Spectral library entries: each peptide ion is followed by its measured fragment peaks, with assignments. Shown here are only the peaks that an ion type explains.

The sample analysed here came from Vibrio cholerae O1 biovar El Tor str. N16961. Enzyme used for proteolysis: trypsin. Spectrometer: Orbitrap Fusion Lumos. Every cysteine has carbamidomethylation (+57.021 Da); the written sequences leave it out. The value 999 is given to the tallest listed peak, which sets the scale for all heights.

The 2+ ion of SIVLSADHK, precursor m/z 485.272
110.072: 305 = Imm-H
129.103: 597 = y1-H2O
130.086: 135 = y1-NH3
147.113: 276 = y1
173.129: 999 = a2
201.123: 494 = b2
284.172: 158 = y2
557.267: 240 = y5
670.346: 299 = y6
769.419: 427 = y7
Match probability: 0.99

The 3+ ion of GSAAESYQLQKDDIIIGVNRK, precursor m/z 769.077
101.071: 59 = Imm-Q
129.103: 134 = y1-H2O
136.076: 80 = Imm-Y
143.081: 66 = internal AA
145.060: 56 = b2
147.113: 79 = y1
198.087: 506 = b3-H2O
199.181: 130 = internal II-CO
201.087: 74 = internal AE
216.098: 144 = b3
227.175: 85 = internal II
242.149: 50 = internal QL
259.141: 73 = a4
269.124: 45 = b4-H2O
287.135: 165 = b4
287.175: 43 = y5²⁺
292.129: 68 = internal YQ
343.719: 125 = y6²⁺
359.156: 101 = internal KDD
379.161: 62 = internal SYQ
398.166: 50 = b5-H2O
400.268: 43 = y7²⁺
416.179: 52 = b5
417.256: 79 = y3
487.215: 48 = internal QKDD
516.327: 94 = y4
556.323: 48 = y5-NH3
573.347: 999 = y5
635.879: 46 = y11²⁺
686.432: 840 = y6
756.454: 90 = y13²⁺
794.335: 51 = b8
799.515: 458 = y7
811.968: 74 = y14-NH3²⁺
812.462: 94 = y14-NH3²⁺ iso1
820.476: 60 = y14²⁺
820.974: 95 = y14²⁺ iso1
902.013: 139 = y15²⁺
907.419: 40 = b9
912.596: 137 = y8
937.011: 63 = y16-NH3²⁺
945.528: 317 = y16²⁺
1001.547: 91 = y17-NH3²⁺
1010.049: 293 = y17²⁺
1027.631: 130 = y9
1037.043: 42 = y18-NH3²⁺
1045.568: 169 = y18²⁺
1081.080: 94 = y19²⁺
1142.651: 190 = y10
1270.748: 160 = y11
1393.621: 157 = b13
1398.793: 57 = y12
1399.800: 59 = y12 iso1
1506.700: 67 = b14
1511.878: 57 = y13
Match probability: 0.99